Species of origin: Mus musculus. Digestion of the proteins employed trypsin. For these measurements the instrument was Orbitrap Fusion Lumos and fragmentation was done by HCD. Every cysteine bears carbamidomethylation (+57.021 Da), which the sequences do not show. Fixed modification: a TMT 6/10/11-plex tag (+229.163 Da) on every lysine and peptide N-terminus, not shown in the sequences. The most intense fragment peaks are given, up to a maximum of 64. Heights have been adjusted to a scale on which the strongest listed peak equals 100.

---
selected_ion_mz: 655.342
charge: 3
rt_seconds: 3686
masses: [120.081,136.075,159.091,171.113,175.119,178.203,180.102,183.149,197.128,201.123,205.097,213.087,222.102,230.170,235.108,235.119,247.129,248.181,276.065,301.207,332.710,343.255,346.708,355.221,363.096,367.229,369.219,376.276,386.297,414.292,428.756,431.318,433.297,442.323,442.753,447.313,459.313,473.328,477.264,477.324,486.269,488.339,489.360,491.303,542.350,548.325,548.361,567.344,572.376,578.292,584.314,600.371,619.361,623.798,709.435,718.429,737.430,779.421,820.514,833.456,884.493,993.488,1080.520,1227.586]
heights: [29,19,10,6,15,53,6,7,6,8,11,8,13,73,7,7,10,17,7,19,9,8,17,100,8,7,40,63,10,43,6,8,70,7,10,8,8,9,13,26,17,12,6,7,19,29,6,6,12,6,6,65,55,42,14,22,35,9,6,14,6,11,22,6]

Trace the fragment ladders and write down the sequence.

Charge 3+ and m/z 655.342 put the neutral mass of the precursor at 1963.004 Da.

Reading from the C-terminal end, the y series starts at water plus a proton (19.018):
y1 376.276: +357.258 = K(+229.16)
y2 433.297: +57.021 = G
y3 548.325: +115.028 = D
y4 619.361: +71.036 = A
y5 718.429: +99.068 = V
y6 833.456: +115.027 = D
y7 993.488: +160.032 = C(+57.02)
y8 1080.520: +87.032 = S
y9 1227.586: +147.066 = F
From: last y ion; to: whole peptide (MH+); difference: 736.43 = a gap, not read here

b ions read from the N-terminal end; the starting point is a proton (1.007):
b1 301.207: +300.200 = A with the terminal +229.16
b2 414.292: +113.085 = L/I
b3 600.371: +186.079 = W
b4 737.430: +137.059 = H
b5 884.493: +147.063 = F

Peptide: ALWHFSCDVADGK | calculated mass: 1963.003 Da. These steps cannot tell L from I.

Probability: 99%
Fragment ions: imm(F) 120.081, imm(W) 159.091, int(VA) 171.113, whole tag 230.170, int(FS) 235.108, int(CD) 276.065, b1 301.207, int(SCD) 363.096, b4²⁺ 369.219, y1 376.276, a2 386.297, b2 414.292, y2 433.297, b5²⁺ 442.753, b6-H2O²⁺ 477.264, b6²⁺ 486.269, y3 548.325, a3 572.376, b3 600.371, y4 619.361, b8²⁺ 623.798, a4 709.435, y5 718.429, b4 737.430, y6 833.456, b5 884.493, y7 993.488, y8 1080.520, y9 1227.586